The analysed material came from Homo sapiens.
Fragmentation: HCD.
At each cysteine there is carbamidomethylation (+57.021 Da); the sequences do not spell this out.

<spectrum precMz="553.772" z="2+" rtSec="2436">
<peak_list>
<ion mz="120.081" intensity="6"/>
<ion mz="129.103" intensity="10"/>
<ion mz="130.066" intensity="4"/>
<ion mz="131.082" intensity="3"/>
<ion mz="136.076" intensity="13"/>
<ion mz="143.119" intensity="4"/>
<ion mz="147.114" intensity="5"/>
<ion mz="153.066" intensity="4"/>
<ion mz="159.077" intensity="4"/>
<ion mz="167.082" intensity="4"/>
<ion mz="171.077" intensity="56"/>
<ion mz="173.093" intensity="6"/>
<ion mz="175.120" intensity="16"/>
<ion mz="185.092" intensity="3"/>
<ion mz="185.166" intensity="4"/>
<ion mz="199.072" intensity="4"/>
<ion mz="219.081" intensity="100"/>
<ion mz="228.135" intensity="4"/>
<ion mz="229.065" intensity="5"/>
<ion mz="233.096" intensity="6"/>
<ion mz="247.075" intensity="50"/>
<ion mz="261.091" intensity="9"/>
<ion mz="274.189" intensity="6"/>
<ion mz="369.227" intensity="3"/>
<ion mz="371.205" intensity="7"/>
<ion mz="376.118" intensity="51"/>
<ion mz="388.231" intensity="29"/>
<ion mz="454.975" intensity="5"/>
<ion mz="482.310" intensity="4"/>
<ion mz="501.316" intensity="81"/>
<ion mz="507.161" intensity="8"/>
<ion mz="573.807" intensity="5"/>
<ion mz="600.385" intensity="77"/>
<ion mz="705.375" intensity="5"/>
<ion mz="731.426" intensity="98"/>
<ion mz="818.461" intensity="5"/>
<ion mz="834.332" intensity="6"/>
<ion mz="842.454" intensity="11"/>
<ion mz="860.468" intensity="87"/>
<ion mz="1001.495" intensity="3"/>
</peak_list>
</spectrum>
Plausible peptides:
1. DMEMVINVR	99%
Modified residues: none
Chemical formula: C45H79N13O15S2
Taxon: Homo sapiens
Precursor neutral mass: 1105.529 Da
Fragment ions:
y1 175.120
y2 274.189
y3 388.231
y4 501.316
y5 600.385
y6 731.426
y7 860.468
b2 247.075
b3 376.118
b4 507.161
y3-NH3 371.205
y7-H2O 842.454
b2-H2O 229.065
a2 219.081
int. IN 228.135
int. ME-CO 233.096
int. ME 261.091